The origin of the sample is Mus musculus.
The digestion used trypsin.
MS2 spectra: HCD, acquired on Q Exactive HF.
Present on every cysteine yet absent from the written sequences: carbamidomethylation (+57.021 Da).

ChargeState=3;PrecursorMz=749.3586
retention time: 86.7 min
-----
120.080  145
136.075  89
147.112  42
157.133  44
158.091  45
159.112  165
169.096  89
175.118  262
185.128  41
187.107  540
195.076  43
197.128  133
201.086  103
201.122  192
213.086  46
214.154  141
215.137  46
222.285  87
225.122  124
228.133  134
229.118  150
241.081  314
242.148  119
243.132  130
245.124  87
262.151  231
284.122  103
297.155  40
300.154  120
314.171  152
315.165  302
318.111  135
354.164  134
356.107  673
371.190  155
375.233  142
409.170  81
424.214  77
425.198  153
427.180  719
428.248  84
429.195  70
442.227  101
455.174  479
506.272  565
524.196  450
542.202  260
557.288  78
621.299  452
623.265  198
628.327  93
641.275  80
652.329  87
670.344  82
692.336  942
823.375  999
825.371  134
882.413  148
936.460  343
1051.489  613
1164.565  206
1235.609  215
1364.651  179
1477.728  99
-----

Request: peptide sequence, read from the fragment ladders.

Neutral mass 2245.054 Da (precursor m/z 749.3586, 3+).

In the y series, reading runs from the C-terminus and begins at water plus a proton (19.018):
y1 175.118: +156.100 = R
y2 262.151: +87.033 = S
y3 375.233: +113.082 = L/I
y4 506.272: +131.039 = M
y5 621.299: +115.027 = D
y6 692.336: +71.037 = A
y7 823.375: +131.039 = M
y8 936.460: +113.085 = L/I
y9 1051.489: +115.029 = D
y10 1164.565: +113.076 = L/I
y11 1235.609: +71.044 = A
y12 1364.651: +129.042 = E
y13 1477.728: +113.077 = L/I
Last y ion to MH+: 768.33 = an unassigned stretch

b ladder from the N-terminus, baseline proton = 1.007:
b ion 241.081: +240.074 = an unassigned stretch
b ion 356.107: +115.026 = D
b ion 455.174: +99.067 = V
b ion 542.202: +87.028 = S
b ion 641.275: +99.073 = V
b ion 882.413: +241.138 = a gap that could be L/I + Q

b 641.275 plus y 1477.728 differs from the neutral mass plus two protons by 128.07 = Q

Putting the steps together: (240.074 Da)DVSVQLEALDLMADMLSR. This is not a full sequence. L stands for leucine or isoleucine, which have the same mass.

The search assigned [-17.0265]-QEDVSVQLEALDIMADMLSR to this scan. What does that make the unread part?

240.074 = [-17.0265]-QE (calculated 240.075)
Its calculated mass is 2245.061 Da, and the precursor gives 2245.054.

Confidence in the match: 0.99
Peak identities: 823.375 (y7); 692.336 (y6); 427.180 (a4); 356.107 (b3); 1051.489 (y9); 506.272 (y4); 187.107 (int(VS)); 455.174 (b4); 621.299 (y5); 524.196 (b5-H2O); 936.460 (y8); 241.081 (b2); 315.165 (int(SVQ)); 175.118 (y1); 542.202 (b5); 262.151 (y2); 1235.609 (y11); 1164.565 (y10); 623.265 (b6-H2O); 201.122 (int(LS)); 1364.651 (y12); 159.112 (int(VS-CO)); 371.190 (int(QLE)); 314.171 (int(LEA)); 229.118 (int(LD)); 882.413 (b8); 375.233 (y3); 214.154 (int(QL-CO)); 318.111 (int(MAD)); 228.133 (int(VQ)); 243.132 (int(LE)); 225.122 (int(LE-H2O)); 300.154 (int(ALD)); 242.148 (int(QL)); 201.086 (int(EA)); 442.227 (int(QLEA)); 1477.728 (y13); 169.096 (int(VS-H2O)); 245.124 (y2-NH3); 428.248 (int(SVQL)); 641.275 (b6); 429.195 (int(EALD)); 215.137 (int(LE-CO)); 213.086 (a2); 158.091 (y1-NH3); 157.133 (int(AL-CO)); 185.128 (int(AL)); 297.155 (int(SVQ-H2O))